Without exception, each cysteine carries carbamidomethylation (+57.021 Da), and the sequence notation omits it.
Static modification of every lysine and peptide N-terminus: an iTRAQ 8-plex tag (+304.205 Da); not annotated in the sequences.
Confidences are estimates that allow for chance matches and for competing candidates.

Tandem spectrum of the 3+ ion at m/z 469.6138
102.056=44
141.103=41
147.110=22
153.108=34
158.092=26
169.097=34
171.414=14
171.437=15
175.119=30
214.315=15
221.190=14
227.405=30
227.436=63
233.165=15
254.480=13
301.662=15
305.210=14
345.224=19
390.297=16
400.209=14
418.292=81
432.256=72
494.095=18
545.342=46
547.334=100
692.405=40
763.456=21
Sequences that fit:
1. LEPAFLSGLR (almost certain, 99%)
Modified residues: only the fixed ones | Calculated mass: 1405.8236 Da | Error: -2.9 ppm | Explained intensity: 67% | Cleavages seen: 8 of 9 | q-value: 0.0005
Peaks accounted for:
- 102.056: Imm-E
- 141.103: internal PA-CO
- 158.092: y1-NH3
- 169.097: internal PA
- 175.119: y1
- 305.210: intact tag
- 345.224: y3
- 390.297: a1
- 418.292: b1
- 432.256: y4
- 545.342: y5
- 547.334: b2
- 692.405: y6
- 763.456: y7

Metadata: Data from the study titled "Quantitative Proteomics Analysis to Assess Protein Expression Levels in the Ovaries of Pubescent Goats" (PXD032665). Sample from Capra hircus. Experimental condition: strain: Anhui white goat; material: ovary; itraq mix: prepubertal and pubertal ovaries. enzyme=trypsin. The peptides were measured on Q Exactive HF.